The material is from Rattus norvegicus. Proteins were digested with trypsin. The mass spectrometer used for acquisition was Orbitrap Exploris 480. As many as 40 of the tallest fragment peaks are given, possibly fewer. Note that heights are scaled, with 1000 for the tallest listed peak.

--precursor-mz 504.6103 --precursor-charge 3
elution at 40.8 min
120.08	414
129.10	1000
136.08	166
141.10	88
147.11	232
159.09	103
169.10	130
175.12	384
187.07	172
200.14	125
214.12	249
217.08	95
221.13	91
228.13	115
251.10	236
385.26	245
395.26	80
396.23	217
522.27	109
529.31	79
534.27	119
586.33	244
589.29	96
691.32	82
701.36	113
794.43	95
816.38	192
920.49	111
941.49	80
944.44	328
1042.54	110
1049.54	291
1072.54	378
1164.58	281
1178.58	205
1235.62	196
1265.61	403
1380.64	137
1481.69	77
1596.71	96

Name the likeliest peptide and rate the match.
VNLIKQDDGGSPIR, 0.99

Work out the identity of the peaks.
175.12 y_1+; 1072.54 y_10+; 944.44 y_9+; 214.12 b_2+; 385.26 y_3+; 586.33 y_6+; 816.38 y_8+; 228.13 y_4-NH3++; 701.36 y_7+; 529.31 y_5+

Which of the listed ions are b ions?
b2.

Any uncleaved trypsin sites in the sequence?
1, namely after K5.

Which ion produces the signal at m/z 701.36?
The ion y_7+ gives the peak at m/z 701.36; it corresponds to the last 7 residues (DGGSPIR), charge 1+.